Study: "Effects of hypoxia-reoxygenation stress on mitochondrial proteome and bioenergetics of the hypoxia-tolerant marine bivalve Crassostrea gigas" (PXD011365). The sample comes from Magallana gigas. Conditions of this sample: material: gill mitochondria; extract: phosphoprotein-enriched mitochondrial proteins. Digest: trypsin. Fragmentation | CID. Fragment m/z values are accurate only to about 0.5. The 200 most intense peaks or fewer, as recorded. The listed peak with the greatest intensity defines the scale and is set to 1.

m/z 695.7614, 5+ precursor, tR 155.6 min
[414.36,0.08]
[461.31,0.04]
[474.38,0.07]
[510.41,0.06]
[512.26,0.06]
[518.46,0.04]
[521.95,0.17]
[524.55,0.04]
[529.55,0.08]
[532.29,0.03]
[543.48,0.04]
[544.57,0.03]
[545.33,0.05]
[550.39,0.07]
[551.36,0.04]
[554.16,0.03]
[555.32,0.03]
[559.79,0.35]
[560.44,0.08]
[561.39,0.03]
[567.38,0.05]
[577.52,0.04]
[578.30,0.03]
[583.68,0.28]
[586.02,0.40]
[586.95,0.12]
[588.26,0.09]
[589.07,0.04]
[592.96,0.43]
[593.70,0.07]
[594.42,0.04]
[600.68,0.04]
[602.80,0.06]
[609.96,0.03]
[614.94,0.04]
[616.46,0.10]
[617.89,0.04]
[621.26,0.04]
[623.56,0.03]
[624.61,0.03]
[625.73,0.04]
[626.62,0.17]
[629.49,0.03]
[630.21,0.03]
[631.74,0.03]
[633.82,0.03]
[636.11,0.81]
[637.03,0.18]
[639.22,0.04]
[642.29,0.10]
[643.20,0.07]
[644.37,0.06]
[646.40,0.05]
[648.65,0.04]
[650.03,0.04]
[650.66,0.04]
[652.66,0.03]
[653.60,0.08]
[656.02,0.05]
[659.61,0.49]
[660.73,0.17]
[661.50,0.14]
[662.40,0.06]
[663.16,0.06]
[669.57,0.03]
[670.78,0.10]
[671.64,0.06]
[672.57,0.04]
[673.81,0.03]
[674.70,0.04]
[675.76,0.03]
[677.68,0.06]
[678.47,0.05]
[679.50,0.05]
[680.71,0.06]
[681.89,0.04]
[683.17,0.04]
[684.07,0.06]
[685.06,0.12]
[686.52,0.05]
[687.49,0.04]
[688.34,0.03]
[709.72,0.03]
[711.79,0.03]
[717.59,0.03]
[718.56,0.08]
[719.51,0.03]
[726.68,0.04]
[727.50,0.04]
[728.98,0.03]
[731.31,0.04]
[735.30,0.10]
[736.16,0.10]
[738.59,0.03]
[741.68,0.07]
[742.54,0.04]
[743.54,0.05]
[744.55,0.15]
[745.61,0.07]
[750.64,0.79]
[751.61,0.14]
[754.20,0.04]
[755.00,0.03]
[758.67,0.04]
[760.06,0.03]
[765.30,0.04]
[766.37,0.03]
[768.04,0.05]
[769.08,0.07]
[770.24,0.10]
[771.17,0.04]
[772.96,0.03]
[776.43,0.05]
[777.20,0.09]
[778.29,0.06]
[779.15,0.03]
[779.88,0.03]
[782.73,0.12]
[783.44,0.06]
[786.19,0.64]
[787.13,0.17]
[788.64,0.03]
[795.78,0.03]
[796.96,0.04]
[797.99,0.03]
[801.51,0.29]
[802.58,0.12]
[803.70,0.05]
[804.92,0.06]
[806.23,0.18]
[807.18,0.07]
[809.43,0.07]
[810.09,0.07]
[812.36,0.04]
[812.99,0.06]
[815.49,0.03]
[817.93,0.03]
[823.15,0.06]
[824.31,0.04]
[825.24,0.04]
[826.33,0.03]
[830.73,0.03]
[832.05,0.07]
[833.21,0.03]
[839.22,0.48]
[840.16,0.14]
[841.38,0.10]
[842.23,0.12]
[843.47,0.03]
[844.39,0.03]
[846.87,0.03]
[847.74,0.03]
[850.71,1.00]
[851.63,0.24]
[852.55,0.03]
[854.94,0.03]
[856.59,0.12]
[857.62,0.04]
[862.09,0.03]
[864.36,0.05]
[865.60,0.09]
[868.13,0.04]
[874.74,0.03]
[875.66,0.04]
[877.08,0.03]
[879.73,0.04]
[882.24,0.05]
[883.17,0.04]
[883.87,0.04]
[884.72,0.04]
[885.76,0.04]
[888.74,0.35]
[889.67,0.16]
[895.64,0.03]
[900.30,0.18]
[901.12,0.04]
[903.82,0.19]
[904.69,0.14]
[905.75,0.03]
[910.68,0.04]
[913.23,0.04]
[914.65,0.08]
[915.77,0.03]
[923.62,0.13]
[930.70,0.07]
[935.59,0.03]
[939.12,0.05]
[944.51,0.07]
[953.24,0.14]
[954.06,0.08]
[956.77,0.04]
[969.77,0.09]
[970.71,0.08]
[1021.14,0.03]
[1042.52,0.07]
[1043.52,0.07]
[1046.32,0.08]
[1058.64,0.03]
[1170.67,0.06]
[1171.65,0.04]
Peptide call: LKELC[Carbamidomethyl]PDAKHELELVEADLTKPESWEPAVK
How sure: 0.99
Mods: carbamidomethylation on C5; Elemental formula: C155H248N38O50S; Calculated mass: 3473.7752 Da; Precursor mass error: -1.3 ppm; Bond coverage: 9 of 29; Stretches of unproven order: L1-D7, A8-E13, L19-T20, P22-K30
Assignments: y9++ = 521.95, y10++ = 586.02, b15+++ = 592.96, b16+++ or y11++ = 636.11, b17+++ = 659.61, y13++ = 750.64, b13++ = 782.73, y14++ = 786.19, b14++ = 839.22, y15++ = 850.71, b7 = 856.59, b7 M+1 = 857.62, b15++ = 888.74, y16++ = 900.30, b16++ = 953.24, y9 = 1042.52, b18++ = 1046.32